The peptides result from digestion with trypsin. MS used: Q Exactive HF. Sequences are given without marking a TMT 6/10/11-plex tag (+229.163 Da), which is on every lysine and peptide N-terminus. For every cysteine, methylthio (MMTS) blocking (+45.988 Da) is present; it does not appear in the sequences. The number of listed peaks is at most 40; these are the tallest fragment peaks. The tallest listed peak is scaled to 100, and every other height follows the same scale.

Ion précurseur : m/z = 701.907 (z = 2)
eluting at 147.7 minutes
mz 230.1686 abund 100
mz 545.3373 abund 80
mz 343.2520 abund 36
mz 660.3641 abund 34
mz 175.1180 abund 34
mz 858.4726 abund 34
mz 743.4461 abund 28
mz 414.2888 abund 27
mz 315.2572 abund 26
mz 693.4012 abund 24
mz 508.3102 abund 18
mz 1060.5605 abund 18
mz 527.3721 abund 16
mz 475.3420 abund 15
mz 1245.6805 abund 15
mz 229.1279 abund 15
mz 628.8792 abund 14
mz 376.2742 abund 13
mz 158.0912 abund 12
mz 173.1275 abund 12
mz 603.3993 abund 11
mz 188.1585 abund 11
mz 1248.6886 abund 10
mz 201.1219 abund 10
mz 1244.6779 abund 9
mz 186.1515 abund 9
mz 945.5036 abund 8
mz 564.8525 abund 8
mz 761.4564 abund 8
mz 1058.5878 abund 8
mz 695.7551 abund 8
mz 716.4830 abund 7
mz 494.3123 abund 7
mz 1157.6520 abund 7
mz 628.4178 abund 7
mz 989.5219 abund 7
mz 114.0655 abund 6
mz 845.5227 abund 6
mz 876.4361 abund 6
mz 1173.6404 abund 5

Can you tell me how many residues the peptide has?
It contains 8 residues.

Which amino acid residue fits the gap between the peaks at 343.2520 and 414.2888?
gap=71.0368; residue=alanine (A); residue mass=71.0371

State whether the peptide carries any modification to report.
Yes: oxidation on M4.

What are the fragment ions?
376.2742 y1, 475.3420 y2, 989.5219 y6, 1060.5605 y7, 343.2520 b1, 414.2888 b2, 315.2572 a1, 230.1686 cleaved tag

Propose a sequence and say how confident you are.
#1 IATM(ox)HEVK	0.95

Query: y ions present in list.
y1, y2, y6 and y7.

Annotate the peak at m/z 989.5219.
Peak m/z 989.5219 -> y6: the last 6 residues (TMHEVK), charge 1+.

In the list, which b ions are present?
b1 and b2.